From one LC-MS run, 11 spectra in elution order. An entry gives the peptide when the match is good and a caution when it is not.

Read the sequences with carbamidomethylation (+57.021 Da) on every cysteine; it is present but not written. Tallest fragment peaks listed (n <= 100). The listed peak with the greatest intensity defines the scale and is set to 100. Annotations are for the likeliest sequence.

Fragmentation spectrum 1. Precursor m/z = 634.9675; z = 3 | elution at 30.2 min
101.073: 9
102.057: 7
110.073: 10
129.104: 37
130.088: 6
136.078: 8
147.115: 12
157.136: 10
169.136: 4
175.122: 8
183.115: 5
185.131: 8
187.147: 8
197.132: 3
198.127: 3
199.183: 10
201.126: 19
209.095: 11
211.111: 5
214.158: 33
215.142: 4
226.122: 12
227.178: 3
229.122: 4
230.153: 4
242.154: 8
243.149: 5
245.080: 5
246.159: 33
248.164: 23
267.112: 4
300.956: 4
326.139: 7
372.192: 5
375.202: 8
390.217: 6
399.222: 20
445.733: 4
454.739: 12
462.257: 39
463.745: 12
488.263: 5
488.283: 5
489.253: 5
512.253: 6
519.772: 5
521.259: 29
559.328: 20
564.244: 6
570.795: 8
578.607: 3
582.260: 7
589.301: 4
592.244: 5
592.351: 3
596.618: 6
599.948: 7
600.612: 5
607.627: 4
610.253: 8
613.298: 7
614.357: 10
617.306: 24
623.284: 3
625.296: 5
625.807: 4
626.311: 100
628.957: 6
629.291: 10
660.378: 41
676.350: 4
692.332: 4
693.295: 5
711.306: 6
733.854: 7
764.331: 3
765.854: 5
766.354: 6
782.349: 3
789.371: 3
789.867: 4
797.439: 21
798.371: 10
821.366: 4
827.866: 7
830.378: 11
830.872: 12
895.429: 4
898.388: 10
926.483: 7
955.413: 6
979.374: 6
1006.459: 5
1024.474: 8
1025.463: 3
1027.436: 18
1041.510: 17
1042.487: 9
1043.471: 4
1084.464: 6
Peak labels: 147.115 is y1 | 248.164 is y2 | 462.257 is y7++ | 519.772 is y8++ | 692.332 is y11++ | 765.854 is y12++ | 830.378 is y13++ | 596.618 is y14+++ | 243.149 is b2 | 372.192 is b3 | 979.374 is b8 | 827.866 is b13++ | 129.104 is y1-H2O | 130.088 is y1-NH3 | 230.153 is y2-H2O | 733.854 is y12-CH4SO++ | 798.371 is y13-CH4SO++ | 821.366 is y13-H2O++ | 226.122 is b2-NH3 | 613.298 is p-CH4SO+++ | 628.957 is p-NH3+++ | 102.057 is imm E | 136.078 is imm Y | 629.291 is p-NH3+++ isotope | 766.354 is y12++ isotope | 830.872 is y13++ isotope
Proposed sequence: NKEM[+15.9949]TEDDLRNYETK via the M+1 peak
Confidence: almost certain, 99%

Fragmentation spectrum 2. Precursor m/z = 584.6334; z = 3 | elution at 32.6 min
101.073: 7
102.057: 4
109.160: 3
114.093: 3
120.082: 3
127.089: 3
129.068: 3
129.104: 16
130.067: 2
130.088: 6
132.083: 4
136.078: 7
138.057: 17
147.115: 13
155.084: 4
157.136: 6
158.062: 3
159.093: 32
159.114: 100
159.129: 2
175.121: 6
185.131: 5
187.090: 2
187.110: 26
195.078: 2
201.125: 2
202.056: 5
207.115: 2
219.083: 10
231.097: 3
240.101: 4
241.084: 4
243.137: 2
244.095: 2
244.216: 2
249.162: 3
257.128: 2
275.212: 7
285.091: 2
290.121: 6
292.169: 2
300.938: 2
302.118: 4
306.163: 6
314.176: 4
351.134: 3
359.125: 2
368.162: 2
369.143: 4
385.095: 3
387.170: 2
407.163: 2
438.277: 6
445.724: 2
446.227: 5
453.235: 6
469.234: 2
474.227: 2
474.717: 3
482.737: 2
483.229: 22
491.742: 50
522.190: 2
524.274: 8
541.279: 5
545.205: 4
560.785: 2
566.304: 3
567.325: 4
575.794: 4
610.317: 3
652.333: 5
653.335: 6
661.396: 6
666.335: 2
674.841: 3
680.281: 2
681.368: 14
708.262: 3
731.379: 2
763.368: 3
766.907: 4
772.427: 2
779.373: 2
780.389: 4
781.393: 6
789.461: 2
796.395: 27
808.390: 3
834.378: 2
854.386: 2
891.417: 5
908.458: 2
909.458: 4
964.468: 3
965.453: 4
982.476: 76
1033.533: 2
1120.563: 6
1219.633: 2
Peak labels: 147.115 is y1 | 275.212 is y2 | 661.396 is y6 | 789.461 is y7 | 1033.533 is y9 | 1120.563 is y10 | 560.785 is y10++ | 1219.633 is y11 | 610.317 is y11++ | 674.841 is y12++ | 731.379 is y13++ | 766.907 is y14++ | 219.083 is b2 | 290.121 is b3 | 129.104 is y1-H2O | 130.088 is y1-NH3 | 772.427 is y7-NH3 | 666.335 is y12-NH3++ | 155.084 is b2-CH4SO | 567.325 is b6-CH4SO | 101.073 is imm Q | 102.057 is imm E
Proposed sequence: AM[+15.9949]AIEVSDEQGESLKK via the M+1 peak
Confidence: highly likely, 90%

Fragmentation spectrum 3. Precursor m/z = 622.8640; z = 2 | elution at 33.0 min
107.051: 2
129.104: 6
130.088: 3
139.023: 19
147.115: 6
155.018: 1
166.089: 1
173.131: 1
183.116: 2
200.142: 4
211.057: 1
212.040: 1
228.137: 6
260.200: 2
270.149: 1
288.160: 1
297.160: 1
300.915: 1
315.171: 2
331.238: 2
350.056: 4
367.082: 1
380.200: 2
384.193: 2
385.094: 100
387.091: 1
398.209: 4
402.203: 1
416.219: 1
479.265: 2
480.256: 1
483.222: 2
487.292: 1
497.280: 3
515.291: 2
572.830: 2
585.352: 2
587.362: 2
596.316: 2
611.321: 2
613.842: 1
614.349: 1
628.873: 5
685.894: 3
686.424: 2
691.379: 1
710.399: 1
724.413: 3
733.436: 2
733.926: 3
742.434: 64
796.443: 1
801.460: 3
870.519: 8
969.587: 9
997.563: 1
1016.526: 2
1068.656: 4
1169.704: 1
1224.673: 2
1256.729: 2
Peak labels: 587.362 is y5 | 686.424 is y6 | 801.460 is y7 | 572.830 is y10++ | 315.171 is b3 | 183.116 is b2-H2O | 297.160 is b3-H2O | 710.399 is b7-H2O | 173.131 is a2
Proposed sequence: VTNKDVAVLER via the M+1 peak
Confidence: more likely than not, 80%

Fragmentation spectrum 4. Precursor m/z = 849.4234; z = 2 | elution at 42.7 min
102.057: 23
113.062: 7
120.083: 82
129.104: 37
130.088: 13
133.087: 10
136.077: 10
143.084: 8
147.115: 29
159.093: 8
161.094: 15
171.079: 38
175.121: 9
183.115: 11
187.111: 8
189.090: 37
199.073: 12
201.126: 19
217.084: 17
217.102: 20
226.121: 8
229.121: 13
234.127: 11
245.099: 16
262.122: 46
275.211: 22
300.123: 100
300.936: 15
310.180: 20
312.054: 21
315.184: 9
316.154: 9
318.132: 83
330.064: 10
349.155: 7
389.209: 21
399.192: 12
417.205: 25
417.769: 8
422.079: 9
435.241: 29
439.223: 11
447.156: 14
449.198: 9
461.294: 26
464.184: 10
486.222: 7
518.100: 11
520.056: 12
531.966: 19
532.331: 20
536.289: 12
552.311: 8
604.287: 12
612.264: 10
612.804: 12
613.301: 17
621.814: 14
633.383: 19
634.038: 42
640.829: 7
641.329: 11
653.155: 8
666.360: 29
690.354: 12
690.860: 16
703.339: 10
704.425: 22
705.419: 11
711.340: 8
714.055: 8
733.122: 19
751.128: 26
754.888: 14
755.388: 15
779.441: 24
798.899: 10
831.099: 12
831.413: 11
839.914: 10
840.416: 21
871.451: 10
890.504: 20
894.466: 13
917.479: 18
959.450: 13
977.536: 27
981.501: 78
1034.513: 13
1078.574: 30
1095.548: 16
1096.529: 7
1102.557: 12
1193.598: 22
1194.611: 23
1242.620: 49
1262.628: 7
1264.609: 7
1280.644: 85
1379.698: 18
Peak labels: 147.115 is y1 | 275.211 is y2 | 461.294 is y3 | 532.331 is y4 | 633.383 is y5 | 704.425 is y6 | 890.504 is y7 | 977.536 is y8 | 1078.574 is y9 | 1193.598 is y10 | 1280.644 is y11 | 640.829 is y11++ | 1379.698 is y12 | 690.354 is y12++ | 754.888 is y13++ | 189.090 is b2 | 318.132 is b3 | 417.205 is b4 | 129.104 is y1-H2O | 130.088 is y1-NH3 | 1262.628 is y11-H2O | 171.079 is b2-H2O | 300.123 is b3-H2O | 399.192 is b4-H2O | 486.222 is b5-H2O | 161.094 is a2 | 389.209 is a4 | 839.914 is p-H2O++ | 840.416 is p-NH3++ | 316.154 is internal-SEV | 102.057 is imm E | 159.093 is imm W | 641.329 is y11++ isotope | 690.860 is y12++ isotope | 755.388 is y13++ isotope | 1194.611 is y10 isotope
Proposed sequence: TSEVSDTSWATAWKK via the M+1 peak
Confidence: almost certain, 99%

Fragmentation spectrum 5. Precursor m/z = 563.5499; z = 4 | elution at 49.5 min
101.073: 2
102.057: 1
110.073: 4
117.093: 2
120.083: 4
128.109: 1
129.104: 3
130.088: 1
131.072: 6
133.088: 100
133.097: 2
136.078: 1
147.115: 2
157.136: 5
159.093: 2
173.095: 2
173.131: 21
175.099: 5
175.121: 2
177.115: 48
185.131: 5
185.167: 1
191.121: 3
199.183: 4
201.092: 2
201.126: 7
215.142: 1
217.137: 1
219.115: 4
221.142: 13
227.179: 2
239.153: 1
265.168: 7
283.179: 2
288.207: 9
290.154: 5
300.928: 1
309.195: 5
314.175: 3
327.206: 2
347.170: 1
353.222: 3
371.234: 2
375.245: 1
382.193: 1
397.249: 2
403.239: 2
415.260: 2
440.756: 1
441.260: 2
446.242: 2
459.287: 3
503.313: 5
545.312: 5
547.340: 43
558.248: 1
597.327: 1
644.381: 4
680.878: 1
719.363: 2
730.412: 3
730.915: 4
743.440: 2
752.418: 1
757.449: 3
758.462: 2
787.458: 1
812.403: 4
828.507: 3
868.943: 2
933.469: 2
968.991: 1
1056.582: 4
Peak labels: 175.121 is y1 | 288.207 is y2 | 403.239 is y3 | 1056.582 is y9 | 597.327 is y10++ | 719.363 is y12++ | 812.403 is y13++ | 868.943 is y14++ | 933.469 is y15++ | 968.991 is y16++ | 201.126 is b2 | 173.131 is a2 | 102.057 is imm E | 110.073 is imm H | 159.093 is imm W
Proposed sequence: TVLAELWDEHPTTPEKDIR via the M+1 peak
Confidence: almost certain, 99%

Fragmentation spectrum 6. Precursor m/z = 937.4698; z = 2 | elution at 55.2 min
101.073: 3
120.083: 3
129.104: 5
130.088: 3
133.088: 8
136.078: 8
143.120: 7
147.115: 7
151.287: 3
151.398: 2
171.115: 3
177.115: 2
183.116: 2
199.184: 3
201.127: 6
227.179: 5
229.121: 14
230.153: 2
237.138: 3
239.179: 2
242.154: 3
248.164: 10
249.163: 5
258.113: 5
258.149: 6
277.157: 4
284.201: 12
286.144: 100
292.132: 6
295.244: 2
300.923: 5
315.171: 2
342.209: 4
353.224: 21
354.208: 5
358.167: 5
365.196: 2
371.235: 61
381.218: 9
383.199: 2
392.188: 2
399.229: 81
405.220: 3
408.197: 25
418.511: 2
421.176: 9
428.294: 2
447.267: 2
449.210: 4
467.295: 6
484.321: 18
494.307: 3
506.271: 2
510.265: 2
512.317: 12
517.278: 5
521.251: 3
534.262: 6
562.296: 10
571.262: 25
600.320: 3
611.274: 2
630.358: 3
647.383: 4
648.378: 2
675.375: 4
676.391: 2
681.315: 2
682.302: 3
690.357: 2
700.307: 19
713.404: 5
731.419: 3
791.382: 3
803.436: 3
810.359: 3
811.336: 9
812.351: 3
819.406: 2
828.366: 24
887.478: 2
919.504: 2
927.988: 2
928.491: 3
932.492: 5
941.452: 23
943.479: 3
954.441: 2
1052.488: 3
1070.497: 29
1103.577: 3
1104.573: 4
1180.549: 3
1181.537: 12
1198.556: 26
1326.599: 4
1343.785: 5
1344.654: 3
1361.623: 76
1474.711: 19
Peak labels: 147.115 is y1 | 248.164 is y2 | 408.197 is y3 | 571.262 is y4 | 700.307 is y5 | 828.366 is y6 | 941.452 is y7 | 1070.497 is y8 | 1198.556 is y9 | 1361.623 is y10 | 681.315 is y10++ | 1474.711 is y11 | 229.121 is b2 | 286.144 is b3 | 399.229 is b4 | 512.317 is b5 | 675.375 is b6 | 803.436 is b7 | 932.492 is b8 | 129.104 is y1-H2O | 130.088 is y1-NH3 | 230.153 is y2-H2O | 682.302 is y5-H2O | 810.359 is y6-H2O | 811.336 is y6-NH3 | 1052.488 is y8-H2O | 1180.549 is y9-H2O | 1181.537 is y9-NH3 | 381.218 is b4-H2O | 494.307 is b5-H2O | 201.127 is a2 | 258.149 is a3 | 371.235 is a4 | 484.321 is a5 | 647.383 is a6 | 143.120 is internal-GL-CO | 171.115 is internal-GL | 199.184 is internal-LI-CO | 227.179 is internal-LI | 242.154 is internal-IQ | 249.163 is internal-IY-CO | 258.113 is internal-QE | 277.157 is internal-IY | 284.201 is internal-GLI | 292.132 is internal-YQ | 405.220 is internal-IYQ | 421.176 is internal-YQE | 447.267 is internal-GLIY | 534.262 is internal-IYQE | 101.073 is imm Q | 136.078 is imm Y
Proposed sequence: LDGLIYQEIQEYCTK via the M+1 peak
Confidence: almost certain, 99%

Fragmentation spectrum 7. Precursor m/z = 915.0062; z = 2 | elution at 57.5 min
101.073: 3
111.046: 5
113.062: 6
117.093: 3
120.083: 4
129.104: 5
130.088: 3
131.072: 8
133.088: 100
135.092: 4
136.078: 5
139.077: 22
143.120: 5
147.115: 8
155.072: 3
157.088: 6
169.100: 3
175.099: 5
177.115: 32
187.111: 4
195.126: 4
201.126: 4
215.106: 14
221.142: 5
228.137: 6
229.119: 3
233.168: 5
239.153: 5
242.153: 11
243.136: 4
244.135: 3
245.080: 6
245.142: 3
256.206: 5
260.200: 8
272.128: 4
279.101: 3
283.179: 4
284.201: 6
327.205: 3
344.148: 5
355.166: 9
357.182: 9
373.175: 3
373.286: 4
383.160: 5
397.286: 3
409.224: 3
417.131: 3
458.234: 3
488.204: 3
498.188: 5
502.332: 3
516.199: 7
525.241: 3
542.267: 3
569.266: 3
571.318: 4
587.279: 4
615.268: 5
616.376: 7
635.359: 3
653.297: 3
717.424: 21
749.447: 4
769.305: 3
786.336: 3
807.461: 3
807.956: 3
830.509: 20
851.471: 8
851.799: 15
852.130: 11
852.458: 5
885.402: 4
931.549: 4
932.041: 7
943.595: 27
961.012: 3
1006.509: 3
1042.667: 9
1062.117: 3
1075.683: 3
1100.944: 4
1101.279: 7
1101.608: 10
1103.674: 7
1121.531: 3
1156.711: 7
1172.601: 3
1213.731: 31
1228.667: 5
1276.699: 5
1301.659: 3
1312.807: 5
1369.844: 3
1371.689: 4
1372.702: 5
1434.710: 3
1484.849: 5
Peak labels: 147.115 is y1 | 260.200 is y2 | 373.286 is y3 | 502.332 is y4 | 616.376 is y5 | 717.424 is y6 | 830.509 is y7 | 943.595 is y8 | 1042.667 is y9 | 1156.711 is y10 | 1213.731 is y11 | 1312.807 is y12 | 1484.849 is y14 | 807.461 is y15++ | 215.106 is b2 | 344.148 is b3 | 516.199 is b5 | 615.268 is b6 | 786.336 is b8 | 885.402 is b9 | 129.104 is y1-H2O | 130.088 is y1-NH3 | 498.188 is b5-H2O | 769.305 is b8-NH3 | 187.111 is a2 | 488.204 is a5 | 587.279 is a6 | 272.128 is internal-N[+0.9840]GV | 327.205 is internal-NVL | 357.182 is internal-NEI | 417.131 is internal-DEN[+0.9840]G | 458.234 is internal-LTNE | 807.956 is y15++ isotope
Proposed sequence: VDEN[+0.9840]GVGNVLLTNEILK via the M+1 peak
Confidence: highly likely, 90%

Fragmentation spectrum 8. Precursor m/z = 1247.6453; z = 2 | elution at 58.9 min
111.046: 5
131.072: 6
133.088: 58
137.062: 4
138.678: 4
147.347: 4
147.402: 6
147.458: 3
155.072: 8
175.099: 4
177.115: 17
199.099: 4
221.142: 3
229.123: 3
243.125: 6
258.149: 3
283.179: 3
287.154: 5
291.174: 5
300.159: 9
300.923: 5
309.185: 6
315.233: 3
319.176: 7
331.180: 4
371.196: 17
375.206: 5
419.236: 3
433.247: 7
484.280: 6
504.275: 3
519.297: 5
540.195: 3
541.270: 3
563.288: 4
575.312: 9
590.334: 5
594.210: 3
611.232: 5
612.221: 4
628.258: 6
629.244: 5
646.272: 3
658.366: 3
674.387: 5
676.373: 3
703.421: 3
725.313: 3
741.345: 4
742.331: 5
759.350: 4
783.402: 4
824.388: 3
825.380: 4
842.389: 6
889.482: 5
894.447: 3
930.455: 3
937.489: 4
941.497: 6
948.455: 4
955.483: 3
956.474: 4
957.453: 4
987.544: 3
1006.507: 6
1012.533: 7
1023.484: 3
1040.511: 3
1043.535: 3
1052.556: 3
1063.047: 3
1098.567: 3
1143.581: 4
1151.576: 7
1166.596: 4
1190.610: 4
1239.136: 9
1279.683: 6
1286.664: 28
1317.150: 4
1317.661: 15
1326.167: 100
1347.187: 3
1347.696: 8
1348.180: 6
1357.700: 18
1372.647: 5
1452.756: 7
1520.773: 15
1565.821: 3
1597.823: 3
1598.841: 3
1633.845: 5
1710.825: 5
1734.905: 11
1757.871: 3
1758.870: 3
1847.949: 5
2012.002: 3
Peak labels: 504.275 is y4 | 575.312 is y5 | 674.387 is y6 | 987.544 is y9 | 1286.664 is y12 | 1357.700 is y13 | 1520.773 is y14 | 1633.845 is y15 | 1734.905 is y16 | 646.272 is b7 | 759.350 is b8 | 258.149 is y2-H2O | 628.258 is b7-H2O | 629.244 is b7-NH3 | 741.345 is b8-H2O | 742.331 is b8-NH3 | 842.389 is b9-H2O | 955.483 is b10-H2O | 956.474 is b10-NH3
Proposed sequence: NGMNGTAITLYAPSDEALVADIEK via the M+1 peak
Confidence: highly likely, 90%

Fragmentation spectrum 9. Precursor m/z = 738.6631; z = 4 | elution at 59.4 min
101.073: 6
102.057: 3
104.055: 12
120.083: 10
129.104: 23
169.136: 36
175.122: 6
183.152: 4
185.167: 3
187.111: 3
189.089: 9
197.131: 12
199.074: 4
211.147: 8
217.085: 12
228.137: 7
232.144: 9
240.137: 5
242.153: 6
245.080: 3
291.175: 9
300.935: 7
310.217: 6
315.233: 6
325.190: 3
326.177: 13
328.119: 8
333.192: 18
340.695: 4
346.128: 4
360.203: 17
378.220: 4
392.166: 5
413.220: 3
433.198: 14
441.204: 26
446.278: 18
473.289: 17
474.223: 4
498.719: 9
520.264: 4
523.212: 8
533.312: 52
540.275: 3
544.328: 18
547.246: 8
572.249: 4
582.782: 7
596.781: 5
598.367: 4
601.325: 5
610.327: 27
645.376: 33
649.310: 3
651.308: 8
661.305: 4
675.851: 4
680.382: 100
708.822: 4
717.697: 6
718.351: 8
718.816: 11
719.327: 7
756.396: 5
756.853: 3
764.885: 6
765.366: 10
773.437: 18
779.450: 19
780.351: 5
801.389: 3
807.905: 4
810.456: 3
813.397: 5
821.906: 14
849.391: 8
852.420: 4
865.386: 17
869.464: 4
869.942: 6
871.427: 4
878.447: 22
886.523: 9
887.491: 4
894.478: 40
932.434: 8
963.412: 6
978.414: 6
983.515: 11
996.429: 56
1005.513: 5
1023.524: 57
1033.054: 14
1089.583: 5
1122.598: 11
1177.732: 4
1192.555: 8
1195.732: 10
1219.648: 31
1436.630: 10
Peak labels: 175.122 is y1 | 360.203 is y3 | 473.289 is y4 | 544.328 is y5 | 645.376 is y6 | 773.437 is y7 | 886.523 is y8 | 1195.732 is y11 | 598.367 is y11++ | 228.137 is b2 | 413.220 is b4 | 765.366 is b14++ | 821.906 is b15++ | 878.447 is b16++ | 983.515 is b18++ | 1033.054 is b19++ | 378.220 is y7-H2O++ | 1177.732 is y11-H2O | 474.223 is b9-NH3++ | 756.853 is b14-NH3++ | 813.397 is b15-NH3++ | 869.942 is b16-NH3++ | 242.153 is internal-ALG | 310.217 is internal-PLV | 101.073 is imm Q | 102.057 is imm E
Proposed sequence: INGQIGEDHTPETHLIPLVLQTALGQR via the M+1 peak
Confidence: almost certain, 99%

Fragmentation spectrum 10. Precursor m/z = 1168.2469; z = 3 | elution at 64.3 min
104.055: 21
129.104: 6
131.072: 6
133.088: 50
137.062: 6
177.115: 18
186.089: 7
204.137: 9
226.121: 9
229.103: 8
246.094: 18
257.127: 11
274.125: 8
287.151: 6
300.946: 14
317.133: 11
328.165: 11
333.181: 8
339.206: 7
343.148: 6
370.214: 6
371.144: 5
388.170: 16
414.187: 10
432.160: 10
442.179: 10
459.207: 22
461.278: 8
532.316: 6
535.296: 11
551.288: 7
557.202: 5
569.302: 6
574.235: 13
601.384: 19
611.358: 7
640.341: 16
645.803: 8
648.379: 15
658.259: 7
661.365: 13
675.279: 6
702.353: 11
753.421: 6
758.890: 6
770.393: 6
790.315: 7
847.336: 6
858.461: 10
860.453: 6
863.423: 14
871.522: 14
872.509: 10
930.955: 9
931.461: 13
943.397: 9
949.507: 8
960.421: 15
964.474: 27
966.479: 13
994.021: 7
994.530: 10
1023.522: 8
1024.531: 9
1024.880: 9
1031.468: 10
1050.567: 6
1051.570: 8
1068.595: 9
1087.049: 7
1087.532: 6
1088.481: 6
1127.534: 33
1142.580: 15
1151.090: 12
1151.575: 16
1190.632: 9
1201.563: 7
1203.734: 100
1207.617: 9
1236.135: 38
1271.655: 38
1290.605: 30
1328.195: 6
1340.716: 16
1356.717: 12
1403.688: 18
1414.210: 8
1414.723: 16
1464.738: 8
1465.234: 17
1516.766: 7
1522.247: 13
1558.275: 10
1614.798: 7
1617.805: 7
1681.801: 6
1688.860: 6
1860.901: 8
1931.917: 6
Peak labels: 204.137 is y2 | 333.181 is y3 | 461.278 is y4 | 532.316 is y5 | 661.365 is y6 | 863.423 is y8 | 964.474 is y9 | 1127.534 is y10 | 1290.605 is y11 | 645.803 is y11++ | 1403.688 is y12 | 702.353 is y12++ | 1516.766 is y13 | 758.890 is y13++ | 1617.805 is y14 | 1688.860 is y15 | 1860.901 is y17 | 930.955 is y17++ | 966.479 is y18++ | 1087.049 is y20++ | 1151.090 is y21++ | 1207.617 is y22++ | 1236.135 is y23++ | 1271.655 is y24++ | 1328.195 is y25++ | 1356.717 is y26++ | 1414.210 is y27++ | 1464.738 is y28++ | 1522.247 is y29++ | 1614.798 is y31++ | 274.125 is b3 | 388.170 is b4 | 459.207 is b5 | 574.235 is b6 | 675.279 is b7 | 790.315 is b8 | 847.336 is b9 | 960.421 is b10 | 1031.468 is b11 | 1088.481 is b12 | 1201.563 is b13 | 129.104 is y1-H2O | 371.144 is b4-NH3 | 442.179 is b5-NH3 | 658.259 is b7-NH3 | 943.397 is b10-NH3 | 1681.801 is b18-NH3 | 186.089 is internal-NA | 246.094 is internal-MN | 257.127 is internal-QQ | 317.133 is internal-AMN | 370.214 is internal-IQQ | 432.160 is internal-MNAD | 104.055 is imm M | 931.461 is y17++ isotope | 1414.723 is y27++ isotope | 1465.234 is y28++ isotope
Proposed sequence: AAMNADTDGLAGIQQLAGDATLLYYTSDEAKEGK via the M+1 peak
Confidence: almost certain, 99%

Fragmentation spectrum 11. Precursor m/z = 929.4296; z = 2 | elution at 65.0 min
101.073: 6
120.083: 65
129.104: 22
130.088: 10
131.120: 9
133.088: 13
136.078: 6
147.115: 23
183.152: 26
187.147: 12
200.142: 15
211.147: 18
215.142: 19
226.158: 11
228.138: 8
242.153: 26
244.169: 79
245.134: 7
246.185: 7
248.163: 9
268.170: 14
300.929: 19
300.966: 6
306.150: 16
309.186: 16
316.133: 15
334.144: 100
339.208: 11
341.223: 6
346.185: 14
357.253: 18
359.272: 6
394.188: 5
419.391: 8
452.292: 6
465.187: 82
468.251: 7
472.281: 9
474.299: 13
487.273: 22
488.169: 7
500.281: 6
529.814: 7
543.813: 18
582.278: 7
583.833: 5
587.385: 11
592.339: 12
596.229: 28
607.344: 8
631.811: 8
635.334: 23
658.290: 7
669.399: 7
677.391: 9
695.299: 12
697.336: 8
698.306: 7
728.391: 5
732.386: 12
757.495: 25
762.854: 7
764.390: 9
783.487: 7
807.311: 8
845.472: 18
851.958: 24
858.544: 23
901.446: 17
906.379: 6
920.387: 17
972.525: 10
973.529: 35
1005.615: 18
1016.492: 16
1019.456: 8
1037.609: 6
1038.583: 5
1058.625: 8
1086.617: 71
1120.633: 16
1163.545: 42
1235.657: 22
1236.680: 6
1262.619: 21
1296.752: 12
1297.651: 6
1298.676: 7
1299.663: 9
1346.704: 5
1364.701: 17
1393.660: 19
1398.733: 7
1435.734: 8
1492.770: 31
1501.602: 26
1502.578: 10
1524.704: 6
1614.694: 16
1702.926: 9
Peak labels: 147.115 is y1 | 244.169 is y2 | 357.253 is y3 | 472.281 is y4 | 764.390 is y6 | 901.446 is y7 | 1016.492 is y8 | 1163.545 is y9 | 582.278 is y9++ | 1262.619 is y10 | 631.811 is y10++ | 1393.660 is y11 | 697.336 is y11++ | 1524.704 is y12 | 762.854 is y12++ | 334.144 is b3 | 465.187 is b4 | 596.229 is b5 | 695.299 is b6 | 1501.602 is b12 | 1614.694 is b13 | 129.104 is y1-H2O | 130.088 is y1-NH3 | 226.158 is y2-H2O | 316.133 is b3-H2O | 306.150 is a3 | 120.083 is imm F | 136.078 is imm Y
Proposed sequence: [+27.9949]-GTFMMVFDHYEDLPK
Confidence: highly likely, 90%

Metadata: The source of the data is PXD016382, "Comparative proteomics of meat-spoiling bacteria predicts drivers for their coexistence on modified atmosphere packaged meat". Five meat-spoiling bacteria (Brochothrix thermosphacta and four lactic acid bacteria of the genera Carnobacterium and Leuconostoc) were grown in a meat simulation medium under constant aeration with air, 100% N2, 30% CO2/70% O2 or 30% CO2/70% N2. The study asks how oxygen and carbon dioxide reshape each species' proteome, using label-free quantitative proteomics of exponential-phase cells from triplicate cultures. Proteolysis: trypsin. These are HCD spectra acquired on Q Exactive HF-X.